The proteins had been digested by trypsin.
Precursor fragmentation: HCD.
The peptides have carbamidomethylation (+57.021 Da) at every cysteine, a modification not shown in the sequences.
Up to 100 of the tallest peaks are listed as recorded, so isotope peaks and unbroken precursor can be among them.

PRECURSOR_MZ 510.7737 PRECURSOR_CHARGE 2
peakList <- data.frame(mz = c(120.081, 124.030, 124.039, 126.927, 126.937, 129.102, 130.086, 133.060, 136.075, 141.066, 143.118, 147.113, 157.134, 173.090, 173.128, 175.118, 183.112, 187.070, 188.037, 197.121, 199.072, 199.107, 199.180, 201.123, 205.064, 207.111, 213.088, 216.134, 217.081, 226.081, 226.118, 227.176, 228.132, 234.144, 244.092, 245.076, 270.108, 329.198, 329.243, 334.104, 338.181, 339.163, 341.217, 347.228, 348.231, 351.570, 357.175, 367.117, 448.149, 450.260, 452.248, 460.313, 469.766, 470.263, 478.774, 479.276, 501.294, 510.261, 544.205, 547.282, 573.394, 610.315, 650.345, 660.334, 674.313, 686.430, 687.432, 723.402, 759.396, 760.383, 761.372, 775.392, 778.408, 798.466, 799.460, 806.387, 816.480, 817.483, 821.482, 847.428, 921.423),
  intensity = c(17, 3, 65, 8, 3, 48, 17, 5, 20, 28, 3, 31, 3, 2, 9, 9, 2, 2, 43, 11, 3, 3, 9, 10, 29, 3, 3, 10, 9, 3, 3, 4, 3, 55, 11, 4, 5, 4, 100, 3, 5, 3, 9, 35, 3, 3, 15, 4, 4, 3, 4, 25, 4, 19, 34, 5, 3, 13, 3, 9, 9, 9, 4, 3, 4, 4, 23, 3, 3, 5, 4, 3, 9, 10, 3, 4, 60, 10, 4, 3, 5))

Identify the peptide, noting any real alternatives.
GM(ox)ENIIISK
Estimated confidence: confident, 99%

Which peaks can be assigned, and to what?
y7 at 816.480 | y2 at 234.144 | y1-H2O at 129.102 | y3 at 347.228 | precursor-CH4SO^2 at 478.774 | y1 at 147.113 | b2 at 205.064 | b2-CH4SO at 141.066 | y4 at 460.313 | y6 at 687.432 | int ENII at 470.263 | y1-NH3 at 130.086 | int ENI at 357.175 | y7 M+1 at 817.483 | y2-H2O at 216.134 | y7-H2O at 798.466 | b6-CH4SO at 610.315 | int NII at 341.217 | y5 at 573.394 | precursor-CH4SO^2 M+1 at 479.276 | b3-CH4SO at 270.108 | b6 at 674.313 | b4 at 448.149 | b5-NH3 at 544.205 | b7-CH4SO at 723.402 | b3 at 334.104 | y3 M+1 at 348.231 | int ENI-H2O at 339.163

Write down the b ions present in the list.
b2, b3, b4 and b6.

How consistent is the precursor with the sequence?
Expected m/z 510.7733; deviation +0.7 ppm.

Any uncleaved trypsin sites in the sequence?
Count: 0.

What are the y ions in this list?
y1, y2, y3, y4, y5, y6 and y7.